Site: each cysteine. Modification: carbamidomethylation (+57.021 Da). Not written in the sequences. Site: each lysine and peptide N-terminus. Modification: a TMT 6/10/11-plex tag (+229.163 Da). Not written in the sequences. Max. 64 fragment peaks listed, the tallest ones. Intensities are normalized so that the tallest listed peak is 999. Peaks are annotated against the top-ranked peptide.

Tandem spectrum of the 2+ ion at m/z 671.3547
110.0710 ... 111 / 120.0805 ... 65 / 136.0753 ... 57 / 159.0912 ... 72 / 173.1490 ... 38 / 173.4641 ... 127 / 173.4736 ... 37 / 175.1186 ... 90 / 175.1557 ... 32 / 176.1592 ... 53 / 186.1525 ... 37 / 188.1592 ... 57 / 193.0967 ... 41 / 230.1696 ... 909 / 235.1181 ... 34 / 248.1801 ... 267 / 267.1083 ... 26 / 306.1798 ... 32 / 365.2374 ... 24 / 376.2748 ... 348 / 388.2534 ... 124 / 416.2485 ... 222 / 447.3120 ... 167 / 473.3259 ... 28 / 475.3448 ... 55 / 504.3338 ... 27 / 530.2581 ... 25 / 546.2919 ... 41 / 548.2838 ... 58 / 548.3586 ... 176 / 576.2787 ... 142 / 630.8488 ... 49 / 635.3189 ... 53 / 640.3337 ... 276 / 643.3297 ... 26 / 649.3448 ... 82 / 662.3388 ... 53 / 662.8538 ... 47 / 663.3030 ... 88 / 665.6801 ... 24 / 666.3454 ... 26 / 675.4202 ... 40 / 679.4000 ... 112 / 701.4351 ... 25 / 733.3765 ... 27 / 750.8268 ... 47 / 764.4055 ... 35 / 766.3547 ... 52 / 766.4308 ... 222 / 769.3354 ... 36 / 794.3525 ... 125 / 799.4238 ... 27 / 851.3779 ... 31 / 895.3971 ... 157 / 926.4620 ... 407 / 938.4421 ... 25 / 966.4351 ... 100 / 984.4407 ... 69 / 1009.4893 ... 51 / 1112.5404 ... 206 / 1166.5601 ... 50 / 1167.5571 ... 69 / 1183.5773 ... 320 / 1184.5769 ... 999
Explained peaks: 159.0912 imm(W); 230.1696 whole tag; 376.2748 y1; 388.2534 a1; 416.2485 b1; 447.3120 y2; 548.2838 a2; 548.3586 y3; 576.2787 b2; 635.3189 a3; 679.4000 y4; 766.3547 a4; 766.4308 y5; 794.3525 b4; 895.3971 b5; 926.4620 y6; 938.4421 a6; 966.4351 b6
Proposed peptide: WCSMTAK
Certainty: 99%
Modified residues: only the fixed ones; Theoretical neutral mass: 1340.6987 Da; Error: -2.8 ppm; Intensity explained: 46%; Order not fixed by the main ion series: none

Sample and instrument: In terms of species, the sample is from Thermochaetoides thermophila. The study asks how the thermophilic fungus Chaetomium thermophilum adapts to high temperature. Mycelia grown for 3 days at the minimum, optimum and maximum growth temperatures (30, 50 and 55 °C) were compared by TMT-labelled quantitative proteomics and HILIC-enriched N-glycoproteomics. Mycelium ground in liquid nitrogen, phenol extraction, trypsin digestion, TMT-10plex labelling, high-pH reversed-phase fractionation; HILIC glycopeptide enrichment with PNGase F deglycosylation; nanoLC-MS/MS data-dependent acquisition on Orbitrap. Sample details: strain: CGMCC 3.17990; material: mycelium; medium: CCM medium; time: 3 days growth; temperature: 30, 50 and 55 °C mixed in one TMT set; fraction: 6. Digestion enzyme: trypsin. Measured on Q Exactive Plus (HCD).